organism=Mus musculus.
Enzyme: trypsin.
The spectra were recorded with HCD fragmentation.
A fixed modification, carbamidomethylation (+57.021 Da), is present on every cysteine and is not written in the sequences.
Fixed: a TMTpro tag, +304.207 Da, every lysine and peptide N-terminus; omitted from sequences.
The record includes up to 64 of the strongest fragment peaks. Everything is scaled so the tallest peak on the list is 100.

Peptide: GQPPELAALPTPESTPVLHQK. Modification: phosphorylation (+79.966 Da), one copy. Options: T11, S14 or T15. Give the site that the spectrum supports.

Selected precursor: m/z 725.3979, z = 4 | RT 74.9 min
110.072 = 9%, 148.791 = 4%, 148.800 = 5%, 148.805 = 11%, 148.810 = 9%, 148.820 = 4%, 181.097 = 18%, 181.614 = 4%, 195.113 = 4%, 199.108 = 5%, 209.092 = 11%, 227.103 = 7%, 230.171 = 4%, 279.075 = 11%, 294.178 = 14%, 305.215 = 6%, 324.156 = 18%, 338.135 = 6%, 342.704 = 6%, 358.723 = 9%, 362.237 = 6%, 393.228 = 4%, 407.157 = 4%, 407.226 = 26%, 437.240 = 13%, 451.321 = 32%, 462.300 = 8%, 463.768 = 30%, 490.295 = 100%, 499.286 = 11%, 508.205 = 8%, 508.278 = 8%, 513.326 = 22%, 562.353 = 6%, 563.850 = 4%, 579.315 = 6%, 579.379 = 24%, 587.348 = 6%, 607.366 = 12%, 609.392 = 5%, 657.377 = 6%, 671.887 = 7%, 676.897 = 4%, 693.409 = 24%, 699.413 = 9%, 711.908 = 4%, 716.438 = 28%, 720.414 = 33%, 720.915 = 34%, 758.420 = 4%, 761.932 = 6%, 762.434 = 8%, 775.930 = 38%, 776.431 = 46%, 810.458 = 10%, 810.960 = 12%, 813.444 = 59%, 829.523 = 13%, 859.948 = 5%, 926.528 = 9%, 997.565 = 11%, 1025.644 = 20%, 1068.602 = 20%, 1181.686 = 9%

y8^2 at 607.366, y9^2 at 671.887 and y10^2 at 720.414 can be matched with the modification on T11, but not with it on S14. T11 fits y8^2 at 607.366, y9^2 at 671.887 and y10^2 at 720.414; the alternative, T15, fails to. site: T11 | peptide: GQPPELAALPT(+79.97)PESTPVLHQK.

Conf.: 99%
Ions assigned: 110.072 imm H, 181.097 int TP-H2O, 195.113 int PP, 199.108 int TP, 209.092 int PE-H2O, 227.103 int PE, 279.075 int PT(+79.97), 305.215 cleaved tag, 324.156 int PPE, 358.723 y3^2, 362.237 b1, 437.240 int PPEL, 451.321 y1, 462.300 a2, 490.295 b2, 508.278 int PPELA, 513.326 y6^2, 562.353 y2-NH3, 563.850 y7^2, 579.315 int PPELAA, 579.379 y2, 587.348 b3, 607.366 y8^2, 671.887 y9^2, 699.413 y3-NH3, 716.438 y3, 720.414 y10^2, 720.915 y10^2 M+1, 761.932 y11-H3PO4^2, 762.434 y11-H3PO4^2 M+1, 810.458 y12-H3PO4^2, 810.960 y12-H3PO4^2 M+1, 813.444 b5, 829.523 y4, 926.528 b6, 997.565 b7, 1025.644 y6, 1068.602 b8, 1181.686 b9